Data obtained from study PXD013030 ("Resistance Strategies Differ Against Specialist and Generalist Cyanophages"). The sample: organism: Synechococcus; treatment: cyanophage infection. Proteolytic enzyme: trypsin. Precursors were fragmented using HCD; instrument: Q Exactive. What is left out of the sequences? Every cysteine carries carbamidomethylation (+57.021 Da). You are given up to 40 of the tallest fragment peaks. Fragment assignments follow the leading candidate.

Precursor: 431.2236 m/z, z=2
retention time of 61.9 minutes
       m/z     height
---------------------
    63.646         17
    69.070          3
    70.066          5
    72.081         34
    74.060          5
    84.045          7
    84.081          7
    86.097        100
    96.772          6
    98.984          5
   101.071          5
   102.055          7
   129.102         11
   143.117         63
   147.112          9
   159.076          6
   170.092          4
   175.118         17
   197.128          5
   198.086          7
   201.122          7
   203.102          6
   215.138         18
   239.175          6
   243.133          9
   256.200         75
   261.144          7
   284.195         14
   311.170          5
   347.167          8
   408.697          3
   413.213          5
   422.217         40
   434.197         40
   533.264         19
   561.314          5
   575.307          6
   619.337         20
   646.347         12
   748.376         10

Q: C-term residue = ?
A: R, that is, arginine.

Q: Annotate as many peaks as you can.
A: 72.081 imm(V), 84.045 imm(Q-NH3), 86.097 imm(L/I), 101.071 a1, 175.118 y1, 198.086 b2-H2O, 201.122 int(SL), 311.170 b3-H2O, 347.167 y3, 422.217 prec-H2O²⁺, 434.197 y4, 533.264 y5, 646.347 y6

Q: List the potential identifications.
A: QSLVSGDR (99%)

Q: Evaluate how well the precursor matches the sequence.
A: The calculated m/z comes out at 431.2249, for an error of -3.0 ppm.

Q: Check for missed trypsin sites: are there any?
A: Zero.